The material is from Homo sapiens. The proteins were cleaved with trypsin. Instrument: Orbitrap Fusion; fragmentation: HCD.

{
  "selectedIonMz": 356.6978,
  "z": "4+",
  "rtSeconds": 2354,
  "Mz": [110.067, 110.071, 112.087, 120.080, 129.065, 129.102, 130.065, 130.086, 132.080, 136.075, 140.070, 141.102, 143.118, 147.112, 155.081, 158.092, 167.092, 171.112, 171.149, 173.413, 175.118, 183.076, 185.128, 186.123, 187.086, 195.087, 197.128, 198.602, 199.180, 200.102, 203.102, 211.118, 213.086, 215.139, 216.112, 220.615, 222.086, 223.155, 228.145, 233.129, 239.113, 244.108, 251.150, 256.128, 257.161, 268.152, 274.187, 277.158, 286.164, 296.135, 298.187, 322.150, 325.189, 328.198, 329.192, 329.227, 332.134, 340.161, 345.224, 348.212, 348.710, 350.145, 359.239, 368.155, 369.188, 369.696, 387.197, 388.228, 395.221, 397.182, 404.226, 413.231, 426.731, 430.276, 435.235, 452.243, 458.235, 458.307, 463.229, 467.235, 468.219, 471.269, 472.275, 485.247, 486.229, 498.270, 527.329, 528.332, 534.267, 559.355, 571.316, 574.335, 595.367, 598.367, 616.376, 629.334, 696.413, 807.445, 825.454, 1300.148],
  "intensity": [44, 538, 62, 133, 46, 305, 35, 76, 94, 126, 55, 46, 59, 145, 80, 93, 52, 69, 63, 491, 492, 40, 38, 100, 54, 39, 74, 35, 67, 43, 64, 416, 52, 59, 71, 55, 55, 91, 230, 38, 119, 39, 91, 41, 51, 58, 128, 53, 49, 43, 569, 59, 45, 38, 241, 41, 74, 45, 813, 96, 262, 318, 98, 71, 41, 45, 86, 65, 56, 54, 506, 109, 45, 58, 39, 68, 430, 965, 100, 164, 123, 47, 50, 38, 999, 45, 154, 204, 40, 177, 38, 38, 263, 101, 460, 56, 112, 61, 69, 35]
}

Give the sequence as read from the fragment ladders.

Precursor m/z 356.6978, charge 4+, neutral mass 1422.762 Da.

From a start of water plus a proton (19.018), the y ions read from the C-terminal end:
y1 175.118: +156.100 = R
y2 274.187: +99.069 = V
y3 345.224: +71.037 = A
y4 458.307: +113.083 = L/I
y5 595.367: +137.060 = H
y6 696.413: +101.046 = T
y7 825.454: +129.041 = E
Intact peptide (MH+) less the final y ion: 598.32 = unidentified residues

b ladder, read from the N-terminal end, beginning with a proton (1.007):
b2 228.145: +227.138 = a gap consistent with A + R, or L/I + N, or Q + V
b4 486.229: +258.084 = a mass that would fit E + E

Between the cleavages of b 486.229 and y 825.454, by the precursor mass: 113.09 = L/I

Together the steps give (227.138 Da)(258.084 Da)LETHLAVR, with each open stretch written as its mass. Mass does not tell L from I, so L stands for either.

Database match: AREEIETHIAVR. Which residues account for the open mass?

227.138: AR, 227.138 by calculation
258.084: EE, 258.085 by calculation
Its calculated mass is 1422.758 Da, and the precursor gives 1422.762.

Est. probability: 99%
Peak annotations: 110.071 [Imm-H] | 112.087 [Imm-R-NH3] | 143.118 [int(AV-CO)] | 158.092 [y1-NH3] | 171.112 [int(AV)] | 175.118 [y1] | 185.128 [int(IA)] | 211.118 [b2-NH3] | 223.155 [int(HI-CO)] | 228.145 [b2] | 239.113 [int(TH)] | 251.150 [int(HI)] | 257.161 [y2-NH3] | 274.187 [y2] | 298.187 [y5 2+] | 328.198 [y3-NH3] | 329.192 [a3] | 340.161 [b3-NH3] | 345.224 [y3] | 348.710 [y6 2+] | 350.145 [int(ETH-H2O)] | 368.155 [int(ETH)] | 404.226 [y7-H2O 2+] | 413.231 [y7 2+] | 458.235 [a4] | 458.307 [y4] | 468.219 [b4-H2O] | 486.229 [b4] | 595.367 [y5] | 696.413 [y6] | 807.445 [y7-H2O] | 825.454 [y7]